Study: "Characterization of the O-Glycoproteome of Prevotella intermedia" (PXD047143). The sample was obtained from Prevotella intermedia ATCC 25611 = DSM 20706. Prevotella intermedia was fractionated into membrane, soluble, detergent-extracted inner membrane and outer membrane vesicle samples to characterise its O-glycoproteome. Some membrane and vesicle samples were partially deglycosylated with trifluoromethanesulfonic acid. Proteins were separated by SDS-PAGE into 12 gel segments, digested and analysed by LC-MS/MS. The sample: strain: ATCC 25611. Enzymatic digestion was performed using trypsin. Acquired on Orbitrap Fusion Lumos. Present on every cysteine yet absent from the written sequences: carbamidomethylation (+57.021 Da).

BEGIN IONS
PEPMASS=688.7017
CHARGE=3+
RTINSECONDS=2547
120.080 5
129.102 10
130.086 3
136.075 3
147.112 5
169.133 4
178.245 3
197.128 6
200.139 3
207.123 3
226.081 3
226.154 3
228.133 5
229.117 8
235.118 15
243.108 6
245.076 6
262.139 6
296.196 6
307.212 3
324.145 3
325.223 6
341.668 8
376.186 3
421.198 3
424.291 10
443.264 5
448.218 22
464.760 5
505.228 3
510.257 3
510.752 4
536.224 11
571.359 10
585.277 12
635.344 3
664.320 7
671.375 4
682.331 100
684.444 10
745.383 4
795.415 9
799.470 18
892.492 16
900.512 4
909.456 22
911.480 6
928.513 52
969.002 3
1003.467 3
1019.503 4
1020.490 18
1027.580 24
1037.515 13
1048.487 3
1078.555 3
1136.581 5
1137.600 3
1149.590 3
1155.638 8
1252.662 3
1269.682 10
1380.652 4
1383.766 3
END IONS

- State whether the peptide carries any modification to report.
  No, none.

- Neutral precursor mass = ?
  Subtract 1.00728 from the m/z and multiply the result by 3: 2063.083 Da.

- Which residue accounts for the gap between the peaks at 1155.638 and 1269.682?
  Observed difference: 114.044. Matching residue: asparagine (N). Residue mass: 114.043.

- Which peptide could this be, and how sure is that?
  {"KPVVFLDEVQNIPHWDK": "high"}

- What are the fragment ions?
  147.112 = y1; 262.139 = y2; 448.218 = y3; 585.277 = y4; 682.331 = y5; 341.668 = y5²⁺; 795.415 = y6; 909.456 = y7; 1037.515 = y8; 1136.581 = y9; 1380.652 = y11; 226.154 = b2; 325.223 = b3; 424.291 = b4; 571.359 = b5; 684.444 = b6; 799.470 = b7; 928.513 = b8; 464.760 = b8²⁺; 1027.580 = b9; 1155.638 = b10; 1269.682 = b11; 635.344 = b11²⁺; 129.102 = y1-H2O; 130.086 = y1-NH3; 664.320 = y5-H2O; 1019.503 = y8-H2O; 1020.490 = y8-NH3; 510.257 = y8-H2O²⁺; 510.752 = y8-NH3²⁺; 307.212 = b3-H2O; 911.480 = b8-NH3; 1252.662 = b11-NH3; 900.512 = a8; 169.133 = int(PV-CO); 197.128 = int(PV); 200.139 = int(VQ-CO); 207.123 = int(PH-CO); 228.133 = int(VQ); 229.117 = int(LD); 235.118 = int(PH); 243.108 = int(QN); 245.076 = int(DE); 296.196 = int(PVV); 324.145 = int(HW); 376.186 = int(FLD); 421.198 = int(PHW); 443.264 = int(PVVF); 505.228 = int(FLDE); 536.224 = int(PHWD); 671.375 = int(PVVFLD); 120.080 = F immonium